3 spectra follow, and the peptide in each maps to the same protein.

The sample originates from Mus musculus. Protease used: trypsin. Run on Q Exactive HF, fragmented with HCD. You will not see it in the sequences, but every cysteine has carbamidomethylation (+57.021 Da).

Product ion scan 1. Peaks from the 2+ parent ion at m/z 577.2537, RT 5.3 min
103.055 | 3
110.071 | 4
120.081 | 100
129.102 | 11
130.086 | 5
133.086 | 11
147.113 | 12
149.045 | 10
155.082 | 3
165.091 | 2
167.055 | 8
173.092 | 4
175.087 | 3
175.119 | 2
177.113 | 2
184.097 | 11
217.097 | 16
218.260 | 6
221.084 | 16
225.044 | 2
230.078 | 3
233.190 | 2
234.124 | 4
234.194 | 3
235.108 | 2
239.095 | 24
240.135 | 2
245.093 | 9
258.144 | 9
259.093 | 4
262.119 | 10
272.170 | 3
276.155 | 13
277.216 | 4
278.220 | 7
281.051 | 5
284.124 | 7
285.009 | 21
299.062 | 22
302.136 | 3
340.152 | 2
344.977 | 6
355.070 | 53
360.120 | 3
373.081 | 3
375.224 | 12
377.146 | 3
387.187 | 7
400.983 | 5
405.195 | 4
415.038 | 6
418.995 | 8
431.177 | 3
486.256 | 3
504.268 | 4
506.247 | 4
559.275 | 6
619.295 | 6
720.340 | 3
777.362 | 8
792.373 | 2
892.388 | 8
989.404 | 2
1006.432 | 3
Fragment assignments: y1 147.11, y2 375.22, y3 504.27, y4 619.30, y5 720.34, y6 777.36, y7 892.39, y8 1006.43, b2 262.12, b3 377.15, y1-H2O 129.10, y1-NH3 130.09, y3-H2O 486.26, b2-NH3 245.09, b3-NH3 360.12, a2 234.12, immonium F 120.08
Likeliest peptide: FNDGTDEK[Succinyl]K
Chance of being right: 99%

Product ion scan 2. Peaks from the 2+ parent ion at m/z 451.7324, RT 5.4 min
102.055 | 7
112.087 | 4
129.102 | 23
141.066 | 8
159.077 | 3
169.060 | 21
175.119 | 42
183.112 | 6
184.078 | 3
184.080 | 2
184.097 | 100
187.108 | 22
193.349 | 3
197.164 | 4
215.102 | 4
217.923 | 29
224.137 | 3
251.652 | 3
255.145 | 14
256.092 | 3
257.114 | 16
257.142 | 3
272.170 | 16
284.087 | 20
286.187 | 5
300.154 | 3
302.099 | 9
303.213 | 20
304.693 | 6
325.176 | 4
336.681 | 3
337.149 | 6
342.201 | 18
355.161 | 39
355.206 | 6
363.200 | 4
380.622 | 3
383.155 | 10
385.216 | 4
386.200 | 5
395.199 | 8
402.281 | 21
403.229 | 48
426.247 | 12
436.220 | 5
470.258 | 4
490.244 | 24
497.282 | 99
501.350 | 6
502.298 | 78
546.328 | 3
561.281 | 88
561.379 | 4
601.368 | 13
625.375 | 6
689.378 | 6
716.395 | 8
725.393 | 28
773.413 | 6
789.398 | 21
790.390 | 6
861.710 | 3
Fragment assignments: y1 175.12, y2 403.23, y3 502.30, y4 601.37, y5 716.40, y6 773.41, b3 302.10, y2-H2O 385.22, y2-NH3 386.20, b2-H2O 169.06, b3-H2O 284.09, b4-H2O 383.16, a1 102.06, a2 159.08, immonium R-NH3 112.09
Likeliest peptide: EGDVVK[Succinyl]R
Chance of being right: 99%

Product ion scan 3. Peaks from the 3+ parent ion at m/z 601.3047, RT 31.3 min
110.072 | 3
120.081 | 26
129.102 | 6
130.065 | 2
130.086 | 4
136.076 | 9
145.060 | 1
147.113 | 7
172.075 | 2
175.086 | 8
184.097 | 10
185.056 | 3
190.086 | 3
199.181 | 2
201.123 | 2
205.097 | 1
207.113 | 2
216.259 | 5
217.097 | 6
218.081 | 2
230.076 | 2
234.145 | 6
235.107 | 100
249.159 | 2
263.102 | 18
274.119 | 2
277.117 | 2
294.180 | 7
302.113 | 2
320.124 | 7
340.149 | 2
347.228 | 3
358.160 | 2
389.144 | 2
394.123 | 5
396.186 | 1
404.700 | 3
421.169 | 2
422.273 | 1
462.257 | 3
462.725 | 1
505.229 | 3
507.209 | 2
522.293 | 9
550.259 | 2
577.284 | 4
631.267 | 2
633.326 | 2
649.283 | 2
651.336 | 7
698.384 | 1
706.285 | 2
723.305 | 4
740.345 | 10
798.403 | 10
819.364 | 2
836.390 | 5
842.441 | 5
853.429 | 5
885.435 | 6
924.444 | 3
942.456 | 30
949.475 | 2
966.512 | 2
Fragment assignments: y1 147.11, y2 234.15, y3 347.23, y4 462.26, y5 577.28, y6 740.35, y7 853.43, y8 966.51, b2 230.08, b6 723.31, b7 836.39, b8 949.48, y1-H2O 129.10, y1-NH3 130.09, b6-NH3 706.29, b7-NH3 819.36, immonium H 110.07, immonium Y 136.08
Likeliest peptide: DNGK[Succinyl]HALIIYDDLSK
Chance of being right: 99%

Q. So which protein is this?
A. ATP synthase F(1) complex subunit alpha, mitochondrial (Atp5f1a, Q03265).

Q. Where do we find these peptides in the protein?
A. EGDVVKR (127-133), FNDGTDEKK (232-240), DNGKHALIIYDDLSK (302-316).

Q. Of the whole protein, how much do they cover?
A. The peptides cover 31 of the 553 residues, i.e. 6%.